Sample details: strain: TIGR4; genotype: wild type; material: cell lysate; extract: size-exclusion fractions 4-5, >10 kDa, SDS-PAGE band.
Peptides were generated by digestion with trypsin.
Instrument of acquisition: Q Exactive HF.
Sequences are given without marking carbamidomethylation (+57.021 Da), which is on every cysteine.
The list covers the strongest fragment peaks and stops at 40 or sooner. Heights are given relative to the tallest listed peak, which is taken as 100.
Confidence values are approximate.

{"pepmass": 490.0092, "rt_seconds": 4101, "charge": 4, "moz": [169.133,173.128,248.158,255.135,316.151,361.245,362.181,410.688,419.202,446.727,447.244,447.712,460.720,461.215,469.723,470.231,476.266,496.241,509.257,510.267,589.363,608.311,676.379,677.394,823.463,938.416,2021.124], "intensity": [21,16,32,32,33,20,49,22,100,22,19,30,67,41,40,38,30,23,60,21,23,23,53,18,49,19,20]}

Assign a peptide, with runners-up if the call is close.
RQSHVDNTPVFSLDLTK [99%]

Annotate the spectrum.
248.158 [y2], 255.135 [b4²⁺], 316.151 [internal SLD], 361.245 [y3], 362.181 [b6²⁺], 410.688 [b7-NH3²⁺], 419.202 [b7²⁺], 460.720 [b8-H2O²⁺], 461.215 [b8-NH3²⁺], 469.723 [b8²⁺], 476.266 [y4], 509.257 [b4], 589.363 [y5], 676.379 [y6], 823.463 [y7]